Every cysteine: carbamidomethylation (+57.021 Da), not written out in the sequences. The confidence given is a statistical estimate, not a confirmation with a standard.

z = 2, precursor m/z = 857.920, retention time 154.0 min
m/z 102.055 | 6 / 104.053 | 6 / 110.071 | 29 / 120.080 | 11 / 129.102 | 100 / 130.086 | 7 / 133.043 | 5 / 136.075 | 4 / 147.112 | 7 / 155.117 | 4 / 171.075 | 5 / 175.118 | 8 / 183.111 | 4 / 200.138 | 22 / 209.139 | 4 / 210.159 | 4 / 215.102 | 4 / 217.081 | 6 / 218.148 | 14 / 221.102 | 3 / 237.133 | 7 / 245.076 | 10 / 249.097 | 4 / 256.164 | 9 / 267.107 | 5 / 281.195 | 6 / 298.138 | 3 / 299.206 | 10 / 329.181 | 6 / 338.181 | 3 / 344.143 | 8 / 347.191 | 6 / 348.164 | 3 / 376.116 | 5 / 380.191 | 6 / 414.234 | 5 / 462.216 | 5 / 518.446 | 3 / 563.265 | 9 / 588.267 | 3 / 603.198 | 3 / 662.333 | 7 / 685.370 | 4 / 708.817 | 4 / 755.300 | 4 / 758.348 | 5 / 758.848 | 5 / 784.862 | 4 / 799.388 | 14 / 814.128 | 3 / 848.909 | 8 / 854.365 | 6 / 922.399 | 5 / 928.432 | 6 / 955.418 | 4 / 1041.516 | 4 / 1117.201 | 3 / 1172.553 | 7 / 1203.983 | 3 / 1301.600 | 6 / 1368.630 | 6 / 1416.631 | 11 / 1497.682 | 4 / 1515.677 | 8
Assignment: AKVDEMLEHVTDEAK 0.99
Mods: none | Monoisotopic mass: 1713.8244 Da | Intensity explained: 79% | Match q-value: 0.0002 | Measured neutral mass: 1713.825 Da
Peaks accounted for: immonium E = 102.055, immonium M = 104.053, immonium H = 110.071, y1-H2O = 129.102, y1-NH3 = 130.086, y1 = 147.112, b2-NH3 = 183.111, b2 = 200.138, internal HV-CO = 209.139, internal VD = 215.102, internal TD = 217.081, y2 = 218.148, internal HV = 237.133, internal DE = 245.076, internal EH-H2O = 249.097, internal EH = 267.107, b3-H2O = 281.195, b3 = 299.206, y3-H2O = 329.181, internal HVT = 338.181, internal VDE = 344.143, y3 = 347.191, internal DEM = 376.116, internal LEH = 380.191, b4 = 414.234, y4 = 462.216, y5 = 563.265, y6 = 662.333, y12++ = 708.817, y13++ = 758.348, y13++ isotope = 758.848, b14++ = 784.862, y7 = 799.388, p-H2O++ = 848.909, y8 = 928.432, y9 = 1041.516, y10 = 1172.553, y11 = 1301.600, b12 = 1368.630, y12 = 1416.631, b13 = 1497.682

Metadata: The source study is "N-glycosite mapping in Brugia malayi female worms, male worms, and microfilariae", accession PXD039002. The biological source of the sample is Brugia malayi. The study maps N-linked glycosylation sites across the proteome of the filarial parasite Brugia malayi at three host stages: adult female worms, adult male worms and microfilariae. Tryptic peptides were deglycosylated with PNGase F in 18O water, either without enrichment (total) or after Fbs1-GYR enrichment of N-glycopeptides. Each stage sample was a pooled lysate analysed in technical triplicate. Recorded for this sample: material: whole worms; time: adult male; treatment: PNGase F deglycosylation in 18O water; extract: total tryptic peptides (no enrichment). Digestion enzyme: trypsin. These spectra were measured on Q Exactive.